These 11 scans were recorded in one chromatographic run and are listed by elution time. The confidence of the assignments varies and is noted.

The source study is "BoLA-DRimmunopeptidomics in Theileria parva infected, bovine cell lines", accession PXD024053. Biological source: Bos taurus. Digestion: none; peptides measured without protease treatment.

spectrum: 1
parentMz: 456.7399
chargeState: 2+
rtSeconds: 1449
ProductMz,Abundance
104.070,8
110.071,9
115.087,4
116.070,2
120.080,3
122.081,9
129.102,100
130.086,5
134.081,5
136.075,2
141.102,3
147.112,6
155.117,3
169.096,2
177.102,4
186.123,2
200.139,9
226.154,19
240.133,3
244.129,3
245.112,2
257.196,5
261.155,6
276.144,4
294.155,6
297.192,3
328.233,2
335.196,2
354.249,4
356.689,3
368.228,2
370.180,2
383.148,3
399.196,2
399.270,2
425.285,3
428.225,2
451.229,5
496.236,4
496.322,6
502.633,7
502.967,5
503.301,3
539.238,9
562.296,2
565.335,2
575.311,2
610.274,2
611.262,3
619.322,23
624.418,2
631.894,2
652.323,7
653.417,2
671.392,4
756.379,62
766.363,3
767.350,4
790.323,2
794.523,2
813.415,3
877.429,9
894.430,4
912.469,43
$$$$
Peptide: GVHGGMINK, 98%
Peak labels: a2 at 129.102 | y7 at 756.379 | p at 912.469 | y6 at 619.322 | immonium H at 110.071 | b6 at 539.238 | b7 at 652.323 | b3 at 294.155 | y1 at 147.112 | y2 at 261.155 | y1-17 at 130.086 | b3-18 at 276.144 | y2-17 at 244.129 | b8 at 766.363 | internal HGGM at 383.148 | y7-17^2 at 370.180 | y8^2 at 428.225 | y5 at 562.296

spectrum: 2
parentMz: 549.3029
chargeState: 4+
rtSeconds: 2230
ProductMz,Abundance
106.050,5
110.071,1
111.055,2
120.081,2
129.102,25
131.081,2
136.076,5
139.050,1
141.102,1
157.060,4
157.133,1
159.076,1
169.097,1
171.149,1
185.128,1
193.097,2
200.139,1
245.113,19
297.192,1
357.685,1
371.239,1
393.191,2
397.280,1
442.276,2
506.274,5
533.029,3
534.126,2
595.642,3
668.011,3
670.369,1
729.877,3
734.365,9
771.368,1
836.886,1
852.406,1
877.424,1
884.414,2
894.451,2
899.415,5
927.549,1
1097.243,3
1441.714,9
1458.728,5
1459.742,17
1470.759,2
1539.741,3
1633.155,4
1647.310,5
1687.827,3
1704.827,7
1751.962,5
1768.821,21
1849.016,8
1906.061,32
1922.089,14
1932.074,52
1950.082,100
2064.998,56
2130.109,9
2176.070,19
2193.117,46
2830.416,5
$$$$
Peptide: unknown
Seems to contain ions of: KPAKPMSQMRMATPMLM[+15.9949]RA (4+, m/z 548.78): b3 at 297.192 | y3 at 393.191 | y4 at 506.274 | y6 at 734.365 | b13 at 1458.728

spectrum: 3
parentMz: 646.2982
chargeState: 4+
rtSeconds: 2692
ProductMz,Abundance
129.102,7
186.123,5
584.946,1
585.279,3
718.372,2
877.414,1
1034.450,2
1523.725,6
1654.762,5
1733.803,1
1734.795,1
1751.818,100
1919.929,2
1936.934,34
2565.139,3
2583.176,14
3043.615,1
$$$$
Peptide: no peptide assigned

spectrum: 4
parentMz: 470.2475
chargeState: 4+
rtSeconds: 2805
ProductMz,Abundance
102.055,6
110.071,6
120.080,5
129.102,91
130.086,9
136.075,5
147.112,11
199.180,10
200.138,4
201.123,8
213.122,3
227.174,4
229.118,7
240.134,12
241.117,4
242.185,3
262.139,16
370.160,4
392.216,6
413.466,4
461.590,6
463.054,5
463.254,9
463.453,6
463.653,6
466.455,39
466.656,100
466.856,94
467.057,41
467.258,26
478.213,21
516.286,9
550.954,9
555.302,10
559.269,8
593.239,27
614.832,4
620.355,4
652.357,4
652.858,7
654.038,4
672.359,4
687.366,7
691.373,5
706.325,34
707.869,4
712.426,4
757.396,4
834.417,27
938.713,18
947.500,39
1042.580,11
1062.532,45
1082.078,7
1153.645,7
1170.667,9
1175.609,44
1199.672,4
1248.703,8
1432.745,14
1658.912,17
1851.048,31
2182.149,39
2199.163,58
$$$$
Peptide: unassigned

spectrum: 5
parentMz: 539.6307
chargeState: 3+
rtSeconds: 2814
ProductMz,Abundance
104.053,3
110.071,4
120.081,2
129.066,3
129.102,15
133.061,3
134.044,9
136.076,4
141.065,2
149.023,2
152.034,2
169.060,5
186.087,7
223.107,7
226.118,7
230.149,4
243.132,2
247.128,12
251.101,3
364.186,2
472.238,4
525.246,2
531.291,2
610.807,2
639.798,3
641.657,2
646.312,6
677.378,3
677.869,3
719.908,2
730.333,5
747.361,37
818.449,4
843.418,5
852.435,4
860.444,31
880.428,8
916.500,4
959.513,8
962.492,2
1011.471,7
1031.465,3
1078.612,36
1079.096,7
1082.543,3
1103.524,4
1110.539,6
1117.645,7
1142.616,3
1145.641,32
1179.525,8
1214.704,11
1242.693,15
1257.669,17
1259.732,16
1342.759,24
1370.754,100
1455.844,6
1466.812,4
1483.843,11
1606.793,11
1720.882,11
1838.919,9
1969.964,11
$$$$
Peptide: TKYFHKLNIPQLD, 65%
Peak labels: b11 at 1370.754 | b9 at 1145.641 | a11 at 1342.759 | b10 at 1242.693 | y2 at 247.128 | a10 at 1214.704 | b12 at 1483.843 | y1 at 134.044 | a9 at 1117.645 | a12 at 1455.844 | b12-17 at 1466.812 | immonium Y at 136.076 | b2 at 230.149 | immonium H at 110.071 | y4 at 472.238 | immonium F at 120.081

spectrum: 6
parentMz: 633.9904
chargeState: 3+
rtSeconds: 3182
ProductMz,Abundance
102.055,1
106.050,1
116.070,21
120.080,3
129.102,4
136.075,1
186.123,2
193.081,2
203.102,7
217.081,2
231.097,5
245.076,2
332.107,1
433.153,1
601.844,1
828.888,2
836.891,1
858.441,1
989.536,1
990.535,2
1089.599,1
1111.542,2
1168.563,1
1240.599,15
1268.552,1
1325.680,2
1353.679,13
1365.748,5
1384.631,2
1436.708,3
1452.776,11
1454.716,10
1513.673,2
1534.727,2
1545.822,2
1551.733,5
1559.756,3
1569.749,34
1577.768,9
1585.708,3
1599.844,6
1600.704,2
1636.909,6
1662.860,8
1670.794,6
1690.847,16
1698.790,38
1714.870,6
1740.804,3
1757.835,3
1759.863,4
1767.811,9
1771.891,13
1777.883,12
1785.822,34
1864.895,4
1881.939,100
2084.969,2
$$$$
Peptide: QGDFSYLRQERLTISS, 99%
Peak labels: b14-17 at 1690.847 | y15 at 1771.891 | b15-17 at 1777.883 | y12 at 1452.776 | b13-17 at 1577.768 | y14 at 1714.870 | y13 at 1599.844 | y11 at 1365.748 | immonium F at 120.080 | y2 at 193.081 | y1 at 106.050 | immonium Y at 136.075 | immonium E at 102.055 | y9 at 1089.599 | y10^2 at 601.844

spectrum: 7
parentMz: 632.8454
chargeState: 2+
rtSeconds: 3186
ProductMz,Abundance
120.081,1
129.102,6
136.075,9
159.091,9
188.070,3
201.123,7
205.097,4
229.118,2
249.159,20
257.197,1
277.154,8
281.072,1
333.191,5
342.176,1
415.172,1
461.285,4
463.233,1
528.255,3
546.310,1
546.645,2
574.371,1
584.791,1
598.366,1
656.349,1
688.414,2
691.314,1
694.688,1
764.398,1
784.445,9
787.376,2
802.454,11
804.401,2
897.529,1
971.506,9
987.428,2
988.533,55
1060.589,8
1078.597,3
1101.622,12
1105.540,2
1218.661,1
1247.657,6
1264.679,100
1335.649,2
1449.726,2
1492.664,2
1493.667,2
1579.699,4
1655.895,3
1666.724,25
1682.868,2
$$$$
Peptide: YLWNNIKKW, 99%
Peak labels: p at 1264.679 | y7 at 988.533 | a2 at 249.159 | y8 at 1101.622 | y6 at 802.454 | immonium Y at 136.075 | immonium W at 159.091 | y7-17 at 971.506 | b8 at 1060.589 | b2 at 277.154 | y2 at 333.191 | y3 at 461.285 | y1 at 205.097 | internal LWNN at 528.255 | y5 at 688.414 | b6 at 804.401 | b6-17 at 787.376 | b5 at 691.314 | internal KK at 257.197 | internal NNI at 342.176 | b3 at 463.233 | internal WNN at 415.172 | y4 at 574.371

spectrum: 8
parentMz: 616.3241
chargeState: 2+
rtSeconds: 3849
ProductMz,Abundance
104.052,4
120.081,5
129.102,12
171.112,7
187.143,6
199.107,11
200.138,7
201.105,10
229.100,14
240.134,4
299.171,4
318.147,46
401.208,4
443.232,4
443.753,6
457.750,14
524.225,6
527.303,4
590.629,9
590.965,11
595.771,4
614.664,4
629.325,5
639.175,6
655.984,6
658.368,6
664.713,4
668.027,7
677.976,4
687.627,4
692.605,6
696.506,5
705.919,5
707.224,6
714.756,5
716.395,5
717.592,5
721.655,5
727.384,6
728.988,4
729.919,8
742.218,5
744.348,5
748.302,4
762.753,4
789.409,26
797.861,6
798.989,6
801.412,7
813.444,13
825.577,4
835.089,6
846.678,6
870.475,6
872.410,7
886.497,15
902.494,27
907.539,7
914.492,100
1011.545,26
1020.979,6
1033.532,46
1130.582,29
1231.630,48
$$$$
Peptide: TPMLMRALPMA, 99%
Peak labels: b8 at 914.492 | p at 1231.630 | y9 at 1033.532 | y3 at 318.147 | y10 at 1130.582 | y8 at 902.494 | b9 at 1011.545 | y7 at 789.409 | a8 at 886.497 | internal PM at 229.100 | b8^2 at 457.750 | b2 at 199.107 | internal PM-28 at 201.105 | b7 at 801.412 | a2 at 171.112 | y6 at 658.368 | internal PMLMR at 629.325 | b4 at 443.232 | b7^2 at 401.208 | immonium M at 104.052

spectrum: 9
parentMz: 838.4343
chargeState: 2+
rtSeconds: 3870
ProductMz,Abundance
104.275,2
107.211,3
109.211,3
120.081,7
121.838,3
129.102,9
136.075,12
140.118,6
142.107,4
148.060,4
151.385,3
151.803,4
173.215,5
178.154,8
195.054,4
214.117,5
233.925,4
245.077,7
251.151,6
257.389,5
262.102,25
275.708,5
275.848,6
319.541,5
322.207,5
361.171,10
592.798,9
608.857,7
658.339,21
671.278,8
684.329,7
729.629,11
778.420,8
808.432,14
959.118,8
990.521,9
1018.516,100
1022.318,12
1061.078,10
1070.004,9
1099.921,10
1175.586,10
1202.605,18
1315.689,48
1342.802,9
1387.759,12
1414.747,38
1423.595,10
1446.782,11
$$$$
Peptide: LDYEERVLPSIVNE, 90%
Peak labels: b8 at 1018.516 | b11 at 1315.689 | b12 at 1414.747 | y2 at 262.102 | y6 at 658.339 | b10 at 1202.605 | immonium Y at 136.075 | y3 at 361.171 | b10-18^2 at 592.798 | a8 at 990.521 | y2-17 at 245.077 | internal VN at 214.117 | y1 at 148.060

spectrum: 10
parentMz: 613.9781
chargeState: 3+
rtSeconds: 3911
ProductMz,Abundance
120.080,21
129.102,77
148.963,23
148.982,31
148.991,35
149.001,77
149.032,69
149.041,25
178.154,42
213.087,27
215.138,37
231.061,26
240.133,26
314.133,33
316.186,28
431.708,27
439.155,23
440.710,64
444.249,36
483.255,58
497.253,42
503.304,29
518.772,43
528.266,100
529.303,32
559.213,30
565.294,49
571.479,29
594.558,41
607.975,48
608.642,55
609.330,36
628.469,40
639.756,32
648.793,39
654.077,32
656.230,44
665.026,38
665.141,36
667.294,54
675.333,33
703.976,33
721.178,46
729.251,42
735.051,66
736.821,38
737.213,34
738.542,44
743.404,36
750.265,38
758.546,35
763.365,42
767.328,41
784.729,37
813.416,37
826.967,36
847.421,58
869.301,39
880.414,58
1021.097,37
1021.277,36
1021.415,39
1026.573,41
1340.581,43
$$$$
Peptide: no reliable match

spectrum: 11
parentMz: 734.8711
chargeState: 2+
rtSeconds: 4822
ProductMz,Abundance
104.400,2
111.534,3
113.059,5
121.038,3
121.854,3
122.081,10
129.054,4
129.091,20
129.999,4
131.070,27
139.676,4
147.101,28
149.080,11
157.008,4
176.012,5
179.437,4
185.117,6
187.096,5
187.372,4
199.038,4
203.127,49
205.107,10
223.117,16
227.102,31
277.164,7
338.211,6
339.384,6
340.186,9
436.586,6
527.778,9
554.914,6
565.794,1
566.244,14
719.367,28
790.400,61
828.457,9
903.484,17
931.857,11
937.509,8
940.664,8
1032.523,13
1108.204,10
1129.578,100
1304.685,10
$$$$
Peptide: [-17.0265]-QDIPEIASEALSRG, 90%
Peak labels: y11 at 1129.578 | y8 at 790.400 | y7 at 719.367 | y9 at 903.484 | b5 at 566.244 | y10 at 1032.523 | internal IPE at 340.186